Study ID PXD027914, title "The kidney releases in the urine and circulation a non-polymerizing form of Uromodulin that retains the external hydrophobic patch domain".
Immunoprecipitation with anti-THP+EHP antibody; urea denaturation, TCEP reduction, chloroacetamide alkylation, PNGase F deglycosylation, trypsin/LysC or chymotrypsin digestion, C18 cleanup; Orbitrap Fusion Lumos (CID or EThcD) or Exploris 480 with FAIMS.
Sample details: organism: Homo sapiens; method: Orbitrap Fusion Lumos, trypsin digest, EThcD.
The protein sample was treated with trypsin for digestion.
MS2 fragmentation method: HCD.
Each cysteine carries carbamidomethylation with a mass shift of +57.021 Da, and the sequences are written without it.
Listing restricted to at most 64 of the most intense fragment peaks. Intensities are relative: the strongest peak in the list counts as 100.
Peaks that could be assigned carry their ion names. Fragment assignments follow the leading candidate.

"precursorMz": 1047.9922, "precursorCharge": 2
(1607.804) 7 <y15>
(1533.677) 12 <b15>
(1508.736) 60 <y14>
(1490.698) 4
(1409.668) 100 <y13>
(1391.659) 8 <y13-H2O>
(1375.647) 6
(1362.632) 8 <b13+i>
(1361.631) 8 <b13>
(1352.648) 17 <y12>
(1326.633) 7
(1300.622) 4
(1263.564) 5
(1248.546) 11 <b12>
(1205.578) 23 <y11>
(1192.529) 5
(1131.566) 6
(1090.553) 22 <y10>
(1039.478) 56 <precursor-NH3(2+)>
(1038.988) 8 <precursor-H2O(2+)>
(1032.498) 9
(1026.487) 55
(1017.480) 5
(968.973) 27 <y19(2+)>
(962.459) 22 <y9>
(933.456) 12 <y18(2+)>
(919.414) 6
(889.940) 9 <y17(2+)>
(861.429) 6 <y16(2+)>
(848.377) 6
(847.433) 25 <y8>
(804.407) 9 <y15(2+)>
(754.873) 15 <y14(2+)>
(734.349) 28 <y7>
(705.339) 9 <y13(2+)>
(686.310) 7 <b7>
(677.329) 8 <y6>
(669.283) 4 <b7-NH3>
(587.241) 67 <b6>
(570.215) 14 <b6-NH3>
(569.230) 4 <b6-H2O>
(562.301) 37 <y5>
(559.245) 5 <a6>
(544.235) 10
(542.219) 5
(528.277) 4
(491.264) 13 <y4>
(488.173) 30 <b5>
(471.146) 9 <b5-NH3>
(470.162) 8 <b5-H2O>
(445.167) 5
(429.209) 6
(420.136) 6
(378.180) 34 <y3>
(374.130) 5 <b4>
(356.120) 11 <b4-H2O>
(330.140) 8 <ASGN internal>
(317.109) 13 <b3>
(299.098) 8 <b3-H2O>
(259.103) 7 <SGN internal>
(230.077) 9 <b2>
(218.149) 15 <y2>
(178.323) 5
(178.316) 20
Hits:
1. (carb)-DASGNVVGFDKDIGDALCAK (confidence 30%)
Precursor neutral mass: 2093.970 Da